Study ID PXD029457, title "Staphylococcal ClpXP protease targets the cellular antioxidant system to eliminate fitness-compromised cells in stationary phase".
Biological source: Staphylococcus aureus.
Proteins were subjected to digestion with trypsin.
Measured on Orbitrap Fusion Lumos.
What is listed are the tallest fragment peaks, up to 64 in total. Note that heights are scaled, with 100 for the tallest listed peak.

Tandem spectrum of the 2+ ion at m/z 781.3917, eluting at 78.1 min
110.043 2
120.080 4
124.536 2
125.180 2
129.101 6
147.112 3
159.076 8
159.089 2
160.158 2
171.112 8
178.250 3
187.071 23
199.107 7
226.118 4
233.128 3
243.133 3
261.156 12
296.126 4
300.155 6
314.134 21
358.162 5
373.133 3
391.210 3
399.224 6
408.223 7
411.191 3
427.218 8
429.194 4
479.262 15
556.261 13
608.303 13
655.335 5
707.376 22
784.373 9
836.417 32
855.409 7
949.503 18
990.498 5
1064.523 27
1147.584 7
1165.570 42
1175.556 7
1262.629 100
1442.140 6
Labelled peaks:
147.112 y1 +K
261.156 y2 +N
408.223 y3 +F
479.262 y4 +A
608.303 y5 +E
707.376 y6 +V
836.417 y7 +E
949.503 y8 +I
1064.523 y9 +D
1165.570 y10 +T
1262.629 y11 +P
187.071 b2 +GE
300.155 b3 +L
855.409 b8
129.101 y1-H2O
159.076 a2
171.112 PT-CO internal
199.107 PT internal
243.133 EL internal
296.126 PTD-H2O internal
314.134 PTD internal
358.162 DIE internal
427.218 LPTD internal
429.194 EVEA internal
556.261 PTDIE internal
120.080 imm(F)
Ranked matches:
1. GELPTDIEVEAFNK	99%
Elemental formula: C69H108N16O25
Theoretical neutral mass: 1560.7672 Da
Precursor mass error: +1.1 ppm
Matched intensity: 85%
Cleavages seen: 12 of 13
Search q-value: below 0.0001
Order not fixed by the main ion series: G1-E2